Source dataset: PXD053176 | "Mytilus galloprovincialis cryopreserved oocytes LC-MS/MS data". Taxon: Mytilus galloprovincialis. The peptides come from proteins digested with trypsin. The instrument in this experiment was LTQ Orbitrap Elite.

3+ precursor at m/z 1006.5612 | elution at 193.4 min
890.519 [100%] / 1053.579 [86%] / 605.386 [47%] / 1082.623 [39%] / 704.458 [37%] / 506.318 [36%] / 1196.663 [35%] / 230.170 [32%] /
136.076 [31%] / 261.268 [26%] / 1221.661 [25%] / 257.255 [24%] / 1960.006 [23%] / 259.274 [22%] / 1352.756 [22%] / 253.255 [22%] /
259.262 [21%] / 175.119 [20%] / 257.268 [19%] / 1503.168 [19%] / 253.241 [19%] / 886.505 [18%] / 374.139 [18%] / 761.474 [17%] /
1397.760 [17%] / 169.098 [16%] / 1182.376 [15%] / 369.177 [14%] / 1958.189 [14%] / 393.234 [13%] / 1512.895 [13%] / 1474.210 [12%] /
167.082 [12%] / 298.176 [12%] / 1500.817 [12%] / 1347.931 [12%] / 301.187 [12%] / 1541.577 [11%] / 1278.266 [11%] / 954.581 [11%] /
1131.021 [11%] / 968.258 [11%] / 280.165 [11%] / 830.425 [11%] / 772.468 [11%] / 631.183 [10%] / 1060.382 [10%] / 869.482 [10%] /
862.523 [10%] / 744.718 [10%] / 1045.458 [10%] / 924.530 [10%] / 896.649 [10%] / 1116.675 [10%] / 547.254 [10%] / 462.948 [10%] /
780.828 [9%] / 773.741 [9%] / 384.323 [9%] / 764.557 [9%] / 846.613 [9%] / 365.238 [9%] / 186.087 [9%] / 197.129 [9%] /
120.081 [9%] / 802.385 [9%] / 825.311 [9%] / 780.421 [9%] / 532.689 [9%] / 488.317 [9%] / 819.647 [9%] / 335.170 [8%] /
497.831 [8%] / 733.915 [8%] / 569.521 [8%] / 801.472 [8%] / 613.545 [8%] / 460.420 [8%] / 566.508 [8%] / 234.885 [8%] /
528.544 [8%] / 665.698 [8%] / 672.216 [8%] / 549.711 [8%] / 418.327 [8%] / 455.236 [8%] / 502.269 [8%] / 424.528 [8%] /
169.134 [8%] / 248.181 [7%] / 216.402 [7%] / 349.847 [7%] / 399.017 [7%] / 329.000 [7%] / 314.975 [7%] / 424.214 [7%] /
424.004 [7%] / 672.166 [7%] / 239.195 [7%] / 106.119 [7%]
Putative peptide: (tmt)-YIVVGEYPAPSLFGVNPVNGQVSIIR
Probability correct: 0.99
Modified residues: a TMT 6/10/11-plex tag on the N-terminus; Elemental formula: C138[13C]4H222N33[15N]O38; Calculated mass: 3016.6589 Da; Precursor mass error: +1.0 ppm; Stretches of unproven order: P8-A9, P10-F13, G14-V15, P17-V18, G20-V22, S23-I25
Peak labels: imm(F) (120.081), imm(Y) (136.076), y1 (175.119), intact tag (230.170), internal PSL-H2O (280.165), internal PSL (298.176), a1 (365.238), b1 (393.234), y4 (488.317), b2 (506.318), b3 (605.386), b4 (704.458), b5 (761.474), y7 (772.468), a6 (862.523), y8-NH3 (869.482), y8 (886.505), b6 (890.519), b7 (1053.579), y10 (1082.623), y11 (1196.663), b9 (1221.661), y13 (1352.756), b12-H2O (1500.817)